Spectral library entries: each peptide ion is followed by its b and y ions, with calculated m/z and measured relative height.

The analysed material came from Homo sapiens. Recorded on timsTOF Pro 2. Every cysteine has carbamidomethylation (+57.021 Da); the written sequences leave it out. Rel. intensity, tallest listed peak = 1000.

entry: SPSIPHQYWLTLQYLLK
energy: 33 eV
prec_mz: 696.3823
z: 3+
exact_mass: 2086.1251
m_z: [374.193, 385.208, 389.247, 439.771, 455.725, 536.344, 548.764, 589.353, 605.306, 619.320, 655.830, 664.403, 670.884, 734.914, 747.378, 776.401, 777.487, 803.443, 851.969, 857.933, 878.535, 908.511, 910.442, 952.027, 991.619, 1000.554, 1096.521, 1177.698, 1209.605, 1340.761, 1423.737]
intensity: [368, 427, 246, 276, 368, 205, 416, 230, 392, 281, 497, 357, 276, 170, 397, 419, 311, 305, 1000, 162, 648, 216, 178, 297, 295, 195, 170, 51, 165, 135, 181]
ann: ["b7++", "b4", "y6++", "y7++", "b8++", "y4", "b9++", "y9++", "b10++", "b6", "b11++", "y5", "y10++", "y11++", "b7", "b13++", "y6", "y12++", "y13++", "b14++", "y7", "y14++", "b8", "y15++", "y8", "y16++", "b9", "y9", "b10", "y10", "b12"]

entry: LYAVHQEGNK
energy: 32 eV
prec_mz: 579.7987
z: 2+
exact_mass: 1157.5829
m_z: [261.156, 277.155, 318.177, 348.192, 447.220, 575.278, 712.337, 712.378, 811.406, 841.420, 882.443, 898.442, 1012.485]
intensity: [520, 590, 725, 527, 583, 551, 834, 504, 638, 378, 1000, 622, 480]
ann: ["y2", "b2", "y3", "b3", "y4", "y5", "y6", "b6", "y7", "b7", "y8", "b8", "b9"]

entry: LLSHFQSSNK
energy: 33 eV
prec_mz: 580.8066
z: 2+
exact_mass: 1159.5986
m_z: [435.220, 451.266, 563.278, 598.335, 710.347, 726.393, 813.425, 847.406, 900.457, 934.438, 1014.500]
intensity: [219, 254, 297, 246, 461, 289, 168, 82, 328, 1000, 242]
ann: ["y4", "b4", "y5", "b5", "y6", "b6", "b7", "y7", "b8", "y8", "b9"]